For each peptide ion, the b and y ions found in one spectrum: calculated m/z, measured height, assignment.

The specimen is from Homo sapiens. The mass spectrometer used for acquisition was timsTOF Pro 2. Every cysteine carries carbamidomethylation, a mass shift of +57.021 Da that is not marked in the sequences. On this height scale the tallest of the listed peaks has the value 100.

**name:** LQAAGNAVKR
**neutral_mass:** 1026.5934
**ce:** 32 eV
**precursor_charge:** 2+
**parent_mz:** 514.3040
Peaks
473.319 36 "y4", 587.362 36 "y5", 644.384 100 "y6",
715.421 23 "y7", 786.458 24 "y8"
//

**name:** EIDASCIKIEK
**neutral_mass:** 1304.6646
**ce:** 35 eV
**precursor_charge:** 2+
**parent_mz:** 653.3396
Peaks
517.334 23 "y4", 630.419 50 "y5", 676.261 23 "b6",
789.345 94 "b7", 790.449 42 "y6", 877.481 90 "y7",
917.440 25 "b8", 1063.545 52 "y9", 1159.566 100 "b10",
1176.629 52 "y10"
//

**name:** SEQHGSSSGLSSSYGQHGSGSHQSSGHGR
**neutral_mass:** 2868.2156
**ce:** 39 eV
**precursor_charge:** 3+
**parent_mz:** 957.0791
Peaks
728.343 100 "y7", 887.375 23 "b18++", 930.891 96 "b19++",
952.434 79 "y9", 1035.460 51 "y21++", 1194.519 96 "y25++",
1263.048 51 "y26++", 1579.662 23 "b16"
//

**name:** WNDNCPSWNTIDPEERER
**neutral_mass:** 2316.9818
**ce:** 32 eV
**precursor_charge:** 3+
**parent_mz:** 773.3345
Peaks
295.156 88 "y4++", 301.130 22 "b2", 408.204 59 "y6++",
416.156 31 "b3", 465.717 24 "y7++", 522.259 12 "y8++",
530.199 40 "b4", 572.783 23 "y9++", 629.805 24 "y10++",
690.230 29 "b5", 718.348 51 "y5", 722.844 59 "y11++",
766.360 10 "y12++", 814.887 100 "y13++", 815.401 54 "y6",
894.902 58 "y14++", 951.924 90 "y15++", 1009.437 46 "y16++",
1066.458 41 "y17++", 1072.442 48 "b17++"
//

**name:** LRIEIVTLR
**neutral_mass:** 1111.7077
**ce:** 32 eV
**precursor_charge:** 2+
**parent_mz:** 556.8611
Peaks
270.192 52 "b2", 488.319 30 "y4", 512.319 93 "b4",
601.403 77 "y5", 625.403 70 "b5", 724.472 100 "b6",
730.446 27 "y6", 825.519 33 "b7", 843.530 28 "y7",
938.603 12 "b8"
//

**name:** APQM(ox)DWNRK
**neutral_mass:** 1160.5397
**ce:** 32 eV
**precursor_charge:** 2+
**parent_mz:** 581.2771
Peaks
297.156 28 "b3", 417.257 25 "y3", 444.191 43 "b4",
559.218 35 "b5", 718.363 40 "y5", 865.398 48 "y6",
993.457 100 "y7"
//

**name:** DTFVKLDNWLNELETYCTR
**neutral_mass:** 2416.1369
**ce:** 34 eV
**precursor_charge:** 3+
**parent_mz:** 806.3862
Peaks
276.167 13 "y2", 296.160 16 "b5++", 350.658 33 "y5++",
364.150 44 "b3", 436.197 17 "y3", 463.219 40 "b4",
560.277 28 "b9++", 591.314 35 "b5", 593.264 18 "y9++",
599.261 100 "y4", 616.819 18 "b10++", 649.806 31 "y10++",
673.841 6 "b11++", 700.308 46 "y5", 704.398 7 "b6",
738.362 32 "b12++", 742.846 31 "y11++", 794.904 24 "b13++",
819.425 37 "b7", 829.351 71 "y6", 859.425 49 "b14++",
933.468 47 "b8", 942.435 41 "y7", 977.970 12 "y15++",
1071.478 7 "y8", 1071.496 20 "b17++", 1101.038 33 "y17++",
1119.547 31 "b9", 1185.521 41 "y9", 1232.631 19 "b10",
1298.604 15 "y10", 1346.674 6 "b11", 1475.717 6 "b12",
1588.801 18 "b13"
//

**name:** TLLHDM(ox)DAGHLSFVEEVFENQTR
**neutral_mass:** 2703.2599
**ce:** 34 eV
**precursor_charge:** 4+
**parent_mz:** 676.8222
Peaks
276.167 46 "y2", 518.268 49 "y4", 554.248 100 "b10++",
580.309 47 "b5", 610.790 18 "b11++", 647.311 75 "y5",
654.306 68 "b12++", 727.840 20 "b13++", 777.375 24 "b14++",
794.379 64 "y6", 841.896 62 "b15++", 842.371 31 "b7",
893.448 51 "y7", 896.437 15 "y15++", 906.417 10 "b16++",
913.408 23 "b8", 970.430 8 "b9", 1107.489 16 "b10",
1220.573 38 "b11", 1454.673 25 "b13", 1553.742 21 "b14"
//

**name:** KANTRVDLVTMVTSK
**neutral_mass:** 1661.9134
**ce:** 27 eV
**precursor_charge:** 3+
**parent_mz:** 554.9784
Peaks
393.217 100 "b7++", 434.261 41 "y4", 666.349 19 "y6",
732.398 19 "y13++", 765.417 95 "y7", 767.917 53 "y14++",
878.502 64 "y8"
//

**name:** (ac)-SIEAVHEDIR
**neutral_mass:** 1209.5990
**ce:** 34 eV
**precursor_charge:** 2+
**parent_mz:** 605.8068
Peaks
243.134 100 "b2", 288.203 86 "y2", 372.177 68 "b3",
403.230 46 "y3", 839.437 93 "y7", 923.411 91 "b8",
968.480 89 "y8"
//